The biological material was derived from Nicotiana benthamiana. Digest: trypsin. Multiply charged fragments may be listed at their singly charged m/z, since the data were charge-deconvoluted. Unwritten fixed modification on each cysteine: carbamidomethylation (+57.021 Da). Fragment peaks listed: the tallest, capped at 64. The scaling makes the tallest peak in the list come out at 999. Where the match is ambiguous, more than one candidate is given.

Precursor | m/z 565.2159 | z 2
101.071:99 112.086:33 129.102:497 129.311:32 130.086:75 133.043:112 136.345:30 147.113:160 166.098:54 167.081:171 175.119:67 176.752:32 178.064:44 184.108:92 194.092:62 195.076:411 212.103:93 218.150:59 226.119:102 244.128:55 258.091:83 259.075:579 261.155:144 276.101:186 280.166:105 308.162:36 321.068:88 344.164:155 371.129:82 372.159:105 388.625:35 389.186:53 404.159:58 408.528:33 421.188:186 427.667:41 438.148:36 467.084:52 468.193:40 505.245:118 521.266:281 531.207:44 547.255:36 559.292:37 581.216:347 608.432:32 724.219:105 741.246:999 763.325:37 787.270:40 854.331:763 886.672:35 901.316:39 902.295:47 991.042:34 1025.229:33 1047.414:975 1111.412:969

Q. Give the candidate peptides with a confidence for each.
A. QM(ox)ICCCNK
Confidence: 0.99
Lower-ranked matches: -

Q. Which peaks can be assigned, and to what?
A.
- 147.113: y1
- 261.155: y2
- 421.188: y3
- 581.216: y4
- 741.246: y5
- 371.129: y5^2
- 854.331: y6
- 427.667: y6^2
- 276.101: b2
- 389.186: b3
- 129.102: y1-H2O
- 130.086: y1-NH3
- 244.128: y2-NH3
- 404.159: y3-NH3
- 724.219: y5-NH3
- 212.103: b2-CH4SO
- 258.091: b2-H2O
- 259.075: b2-NH3
- 372.159: b3-NH3
- 531.207: b4-H2O
- 101.071: a1
- 321.068: internal CC
- 133.043: imm(C(cam))

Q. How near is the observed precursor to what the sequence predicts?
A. Against the calculated m/z of 565.2165, the error is -1.1 ppm.